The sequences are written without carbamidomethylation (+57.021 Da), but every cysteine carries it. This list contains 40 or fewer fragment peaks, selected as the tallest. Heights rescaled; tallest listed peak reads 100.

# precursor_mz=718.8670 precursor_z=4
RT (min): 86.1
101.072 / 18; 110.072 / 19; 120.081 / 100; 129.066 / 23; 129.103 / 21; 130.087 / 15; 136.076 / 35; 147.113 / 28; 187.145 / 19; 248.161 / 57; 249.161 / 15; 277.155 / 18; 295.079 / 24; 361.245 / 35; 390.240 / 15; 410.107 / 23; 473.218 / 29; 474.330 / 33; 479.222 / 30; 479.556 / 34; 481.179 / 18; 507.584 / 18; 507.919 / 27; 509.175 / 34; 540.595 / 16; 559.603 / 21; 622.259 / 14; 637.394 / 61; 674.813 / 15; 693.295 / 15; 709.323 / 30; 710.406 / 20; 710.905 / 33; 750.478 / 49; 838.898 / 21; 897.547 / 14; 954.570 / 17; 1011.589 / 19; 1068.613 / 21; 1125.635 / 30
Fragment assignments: 147.113 y1 +K, 248.161 y2 +T, 361.245 y3 +L, 474.330 y4 +L, 637.394 y5 +Y, 750.478 y6 +L, 897.547 y7 +F, 954.570 y8 +G, 1011.589 y9 +G, 1068.613 y10 +G, 1125.635 y11 +G, 295.079 b2 +M[Oxidation]M[Oxidation], 410.107 b3 +D, 509.175 b4 +V, 622.259 b5 +L, 693.295 b6 +A, 674.813 b12^2+, 479.222 b13^3+ +S, 540.595 b15^3+ +LA, 838.898 b16^2+ +G, 559.603 b16^3+, 129.103 y1-H2O, 130.087 y1-NH3, 710.406 y15-H2O^2+, 709.323 b13-H2O^2+, 481.179 a4, 129.066 internal AG, 249.161 internal LY-CO, 277.155 internal LY, 390.240 internal LYL, 101.072 immonium Q, 110.072 immonium H, 120.081 immonium F, 136.076 immonium Y, 479.556 b13^3+ M+1, 710.905 y15-H2O^2+ M+1
ID: M[Oxidation]M[Oxidation]DVLAPHVHGQSLAGAGGGGFLYLLTK - 99%
PTMs: oxidation on M1 and oxidation on M2
Monoisotopic mass: 2871.4412 Da
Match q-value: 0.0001
Precursor neutral mass: 2871.439 Da
Order taken from the database: P7-Q12, L14-A15

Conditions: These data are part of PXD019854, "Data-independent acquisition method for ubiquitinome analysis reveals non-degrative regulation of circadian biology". Source species: Homo sapiens. Experimental condition: strain: U2OS; material: cells; treatment: MG132 (proteasome inhibitor); dose: 10 µM; time: 4 h; medium: DMEM with 10% fetal bovine serum; extract: diGly (K-ε-GG) antibody enrichment; fraction: pool P2. The peptides result from digestion with trypsin. Spectra were recorded on Q Exactive using HCD fragmentation.